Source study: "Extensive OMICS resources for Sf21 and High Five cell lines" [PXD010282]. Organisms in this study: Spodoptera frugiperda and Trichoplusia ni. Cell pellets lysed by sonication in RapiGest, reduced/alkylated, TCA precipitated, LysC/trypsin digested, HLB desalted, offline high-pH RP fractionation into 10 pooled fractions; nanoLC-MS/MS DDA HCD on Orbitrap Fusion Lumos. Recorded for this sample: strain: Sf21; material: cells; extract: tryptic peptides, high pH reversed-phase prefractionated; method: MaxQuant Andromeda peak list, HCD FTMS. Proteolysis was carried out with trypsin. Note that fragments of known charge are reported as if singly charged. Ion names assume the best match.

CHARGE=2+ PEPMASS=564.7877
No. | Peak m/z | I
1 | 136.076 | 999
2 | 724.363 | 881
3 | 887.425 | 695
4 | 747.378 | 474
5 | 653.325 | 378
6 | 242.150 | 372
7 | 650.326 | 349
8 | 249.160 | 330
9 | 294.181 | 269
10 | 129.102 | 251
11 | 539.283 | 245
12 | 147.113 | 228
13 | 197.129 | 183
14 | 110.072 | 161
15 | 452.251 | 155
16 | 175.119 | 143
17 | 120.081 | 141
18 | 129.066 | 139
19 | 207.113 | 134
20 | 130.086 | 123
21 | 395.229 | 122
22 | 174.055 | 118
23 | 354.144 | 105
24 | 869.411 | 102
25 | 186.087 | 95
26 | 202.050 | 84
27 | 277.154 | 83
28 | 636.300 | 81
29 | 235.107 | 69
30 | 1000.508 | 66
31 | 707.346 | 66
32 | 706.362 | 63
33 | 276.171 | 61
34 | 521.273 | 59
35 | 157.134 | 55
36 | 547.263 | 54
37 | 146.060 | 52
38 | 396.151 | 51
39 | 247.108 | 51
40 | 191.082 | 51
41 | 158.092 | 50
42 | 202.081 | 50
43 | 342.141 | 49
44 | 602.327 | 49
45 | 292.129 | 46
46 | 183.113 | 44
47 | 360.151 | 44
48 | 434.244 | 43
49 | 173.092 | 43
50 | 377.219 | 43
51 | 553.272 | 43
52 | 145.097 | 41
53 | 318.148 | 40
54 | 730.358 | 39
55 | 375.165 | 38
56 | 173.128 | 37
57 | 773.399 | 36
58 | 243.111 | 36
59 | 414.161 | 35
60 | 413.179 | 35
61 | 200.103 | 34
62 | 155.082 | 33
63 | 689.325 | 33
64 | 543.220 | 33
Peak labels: 147.113 y1 +K | 294.181 y2 +F | 395.229 y3 +T | 452.251 y4 +G | 539.283 y5 +S | 653.325 y6 +N | 724.363 y7 +A | 887.425 y8 +Y | 1000.508 y9 +L | 129.066 b2 +GA | 242.150 b3 +L | 129.102 y1-H2O | 130.086 y1-NH3 | 276.171 y2-H2O | 277.154 y2-NH3 | 377.219 y3-H2O | 434.244 y4-H2O | 521.273 y5-H2O | 636.300 y6-NH3 | 869.411 y8-H2O | 158.092 int. AN-CO | 186.087 int. AN | 202.081 int. NS | 207.113 int. YA-CO | 235.107 int. YA | 360.151 int. NSGT | 120.081 F immonium | 136.076 Y immonium
Possible sequences:
* GALYANSGTFK [confident, 99%]
Modifications: none
Error: -0.2 ppm
Precursor neutral mass: 1127.561 Da
Residues whose order the peaks leave open: G1-A2